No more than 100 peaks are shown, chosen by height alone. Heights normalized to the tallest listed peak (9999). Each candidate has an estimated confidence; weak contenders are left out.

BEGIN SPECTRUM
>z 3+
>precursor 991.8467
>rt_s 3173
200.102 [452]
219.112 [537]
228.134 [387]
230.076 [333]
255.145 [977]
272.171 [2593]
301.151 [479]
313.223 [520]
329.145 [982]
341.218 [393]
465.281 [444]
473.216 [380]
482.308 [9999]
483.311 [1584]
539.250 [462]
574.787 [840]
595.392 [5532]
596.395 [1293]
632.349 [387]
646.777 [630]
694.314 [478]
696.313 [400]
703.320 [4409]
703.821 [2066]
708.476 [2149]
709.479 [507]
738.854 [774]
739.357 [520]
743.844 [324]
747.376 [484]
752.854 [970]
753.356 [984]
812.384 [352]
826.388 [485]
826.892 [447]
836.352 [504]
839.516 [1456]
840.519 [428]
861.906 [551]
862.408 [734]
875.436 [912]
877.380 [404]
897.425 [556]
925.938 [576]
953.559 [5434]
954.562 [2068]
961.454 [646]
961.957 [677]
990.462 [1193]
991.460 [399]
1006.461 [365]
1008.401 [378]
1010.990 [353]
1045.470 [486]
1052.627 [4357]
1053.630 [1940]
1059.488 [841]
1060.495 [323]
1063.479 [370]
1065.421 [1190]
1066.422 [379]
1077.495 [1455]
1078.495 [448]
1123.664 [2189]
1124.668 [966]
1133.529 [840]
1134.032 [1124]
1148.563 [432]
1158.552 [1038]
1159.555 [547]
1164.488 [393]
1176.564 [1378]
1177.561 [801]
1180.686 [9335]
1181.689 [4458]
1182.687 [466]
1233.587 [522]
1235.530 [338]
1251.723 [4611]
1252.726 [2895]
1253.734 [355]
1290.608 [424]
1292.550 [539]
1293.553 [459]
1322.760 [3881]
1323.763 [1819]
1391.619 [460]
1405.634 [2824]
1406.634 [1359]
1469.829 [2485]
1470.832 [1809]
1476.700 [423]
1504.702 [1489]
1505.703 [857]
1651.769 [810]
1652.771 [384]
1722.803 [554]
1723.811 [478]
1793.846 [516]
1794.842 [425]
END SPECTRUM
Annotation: 482.308 y4 | 1180.686 y11 | 595.392 y5 | 953.559 y8 | 1251.723 y12 | 1181.689 y11 isotope | 703.320 b16²⁺ | 1052.627 y9 | 1322.760 y13 | 1252.726 y12 isotope | 1405.634 b16 | 272.171 y2 | 1469.829 y14 | 1123.664 y10 | 708.476 y6 | 954.562 y8 isotope | 703.821 b16²⁺ isotope | 1053.630 y9 isotope | 1323.763 y13 isotope | 1470.832 y14 isotope | 483.311 y4 isotope | 1504.702 b17 | 839.516 y7 | 1077.495 b12 | 1176.564 b13 | 1406.634 b16 isotope | 596.395 y5 isotope | 1134.032 b25²⁺ isotope | 1158.552 b13-H2O | 753.356 b17²⁺ isotope | 329.145 int(VGGD) | 255.145 y2-NH3 | 752.854 b17²⁺ | 1124.668 y10 isotope | 875.436 b10 | 1505.703 b17 isotope | 1059.488 b12-H2O | 1133.529 b25²⁺ | 1651.769 b18 | 1177.561 b13 isotope | 862.408 b19²⁺ isotope | 961.957 b22²⁺ isotope | 961.454 b22²⁺ | 925.938 b21²⁺ | 897.425 b20²⁺ | 1722.803 b19 | 861.906 b19²⁺ | 1159.555 b13-H2O isotope | 219.112 int(FA) | 1233.587 b14 | 313.223 a4 | 1793.846 b20 | 709.479 y6 isotope | 826.388 b18²⁺ | 747.376 b8 | 301.151 int(SVGG) | 694.314 b16-H2O²⁺ | 1723.811 b19 isotope | 1182.687 y11 2nd isotope | 539.250 b12²⁺ | 200.102 int(AAG) | 1078.495 b12 isotope | 826.892 b18²⁺ isotope | 465.281 y4-NH3 | 1148.563 a13 | 840.519 y7 isotope | 1794.842 b20 isotope | 1290.608 b15 | 1476.700 a17 | 341.218 b4 | 228.134 b3 | 632.349 b7 | 1652.771 b18 isotope | 1253.734 y12 2nd isotope | 1010.990 b23²⁺ | 230.076 int(GGD) | 743.844 b17-H2O²⁺ | 1060.495 b12-H2O isotope
Possible identities:
1. LGGIGPHDGADSVGGDVFAAGAVNMLLPLPR: very strong
Mods: none; Error: +0.1 ppm; Explained intensity: 91%; Backbone bonds with an ion: 22 of 30; Source protein: Putative mitochondrial outer membrane beta-barrel protein (CTHT_0046540, G0S9N6); Species: Chaetomium thermophilum; Order taken from the database: L1-G3, G5-H7, G9-A10, D11-S12, P28-L29, P30-R31

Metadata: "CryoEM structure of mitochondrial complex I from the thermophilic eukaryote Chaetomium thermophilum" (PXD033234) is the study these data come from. Taxonomy: Thermochaetoides thermophila. Recorded for this sample: material: purified mitochondrial complex I. Proteolysis was carried out with trypsin. Instrument and fragmentation method: Orbitrap Fusion Lumos, HCD.